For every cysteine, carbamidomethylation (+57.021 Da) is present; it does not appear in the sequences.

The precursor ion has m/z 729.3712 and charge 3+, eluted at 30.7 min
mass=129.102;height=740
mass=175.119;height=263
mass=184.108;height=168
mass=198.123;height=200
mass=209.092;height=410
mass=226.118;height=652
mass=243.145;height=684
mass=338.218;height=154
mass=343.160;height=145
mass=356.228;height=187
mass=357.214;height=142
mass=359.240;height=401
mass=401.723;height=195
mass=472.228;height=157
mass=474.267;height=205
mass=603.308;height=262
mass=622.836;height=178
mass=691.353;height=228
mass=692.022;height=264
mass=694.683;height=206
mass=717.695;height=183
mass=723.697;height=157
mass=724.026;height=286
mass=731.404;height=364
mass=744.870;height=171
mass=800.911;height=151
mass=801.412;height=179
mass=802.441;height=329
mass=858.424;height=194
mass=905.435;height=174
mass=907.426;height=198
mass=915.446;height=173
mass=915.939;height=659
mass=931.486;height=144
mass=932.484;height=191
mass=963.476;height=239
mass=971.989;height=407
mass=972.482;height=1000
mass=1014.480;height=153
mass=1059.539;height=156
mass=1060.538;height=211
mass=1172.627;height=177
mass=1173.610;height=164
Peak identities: y1 +R (175.119), y3 +LA (359.240), y4 +D (474.267), y5 +E (603.308), y6 +K (731.404), y7 +A (802.441), y7²⁺ (401.723), y8 +Q[+0.9840] (931.486), y9 +Q (1059.539), y10 +L (1172.627), y14²⁺ (800.911), y15²⁺ +D (858.424), y16²⁺ +N[+0.9840] (915.939), y17²⁺ +L (972.482), y18³⁺ +K (691.353), b2 +NK (243.145), b3 +L (356.228), b9 (1014.480), y16-NH3²⁺ (907.426), y17-H2O²⁺ (963.476), b2-NH3 (226.118), b3-H2O (338.218), b16-H2O²⁺ (905.435), parent-NH3³⁺ (723.697), int(KLN[+0.9840]) (357.214), parent-NH3³⁺ iso1 (724.026), y14²⁺ iso1 (801.412)
Proposed peptide: NKLN[+0.9840]DLEDALQQ[+0.9840]AKEDLAR [fairly high]
Formula: C91H152N26O36
Mass error: +2.5 ppm
Residues whose order the peaks leave open: L6-A9, L17-A18

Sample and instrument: Metaproteomic analysis of biological traces recovered from historical garments to identify proteins from humans, microbes and other organisms. Thirteen textile samples were analysed. Proteins briefly run into SDS-PAGE, excised as a single band, trypsin-digested; peptides analysed by LC-MS/MS on an Orbitrap Astral. Proteins were proteolysed with trypsin. Data acquired on Orbitrap Astral.